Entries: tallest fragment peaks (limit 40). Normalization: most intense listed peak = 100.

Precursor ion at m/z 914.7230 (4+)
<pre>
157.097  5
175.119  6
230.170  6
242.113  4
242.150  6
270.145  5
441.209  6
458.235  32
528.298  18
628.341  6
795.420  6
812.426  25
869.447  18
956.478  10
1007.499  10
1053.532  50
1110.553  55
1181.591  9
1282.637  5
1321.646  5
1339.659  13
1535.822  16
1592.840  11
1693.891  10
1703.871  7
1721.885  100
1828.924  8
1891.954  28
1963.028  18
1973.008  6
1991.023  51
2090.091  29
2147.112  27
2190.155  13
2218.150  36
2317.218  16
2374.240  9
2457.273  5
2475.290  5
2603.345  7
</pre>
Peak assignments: b14 = 1721.885; y12 = 1110.553; b17 = 1991.023; y11 = 1053.532; b20 = 2218.150; y4 = 458.235; b18 = 2090.091; b16 = 1891.954; b19 = 2147.112; y8 = 812.426; b4 = 528.298; a17 = 1963.028; y9 = 869.447; b12 = 1535.822; b21 = 2317.218; y15 = 1339.659; a20 = 2190.155; b13 = 1592.840; b9 = 1007.499; a14 = 1693.891; y10 = 956.478; b22 = 2374.240; y13 = 1181.591; b25 = 2603.345; b14-H2O = 1703.871; b17-H2O = 1973.008; b7 = 795.420; y1 = 175.119; y4-NH3 = 441.209; intact tag = 230.170; y6 = 628.341; b23 = 2475.290; y15-H2O = 1321.646; b23-H2O = 2457.273; P(+15.99)GV internal = 270.145; GV internal = 157.097; y14 = 1282.637; PSG internal = 242.113
Proposed peptide: (+229.16)-GPSGPP(+15.99)GPDGNK(+229.16)GEP(+15.99)GVVGAVGTAGPSGPSGLPGER
Confidence: more likely than not

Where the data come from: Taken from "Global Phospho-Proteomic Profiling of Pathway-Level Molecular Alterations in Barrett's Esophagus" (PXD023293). Sample organism: Homo sapiens. Sample conditions: material: esophageal biopsy; multiplexed: Barrett's esophagus, paired adjacent normal and non-Barrett's control biopsies. Proteolytic enzyme: trypsin. Mass spectrometer: Q Exactive HF-X. The software merged each recognised isotope cluster into one peak at charge 1.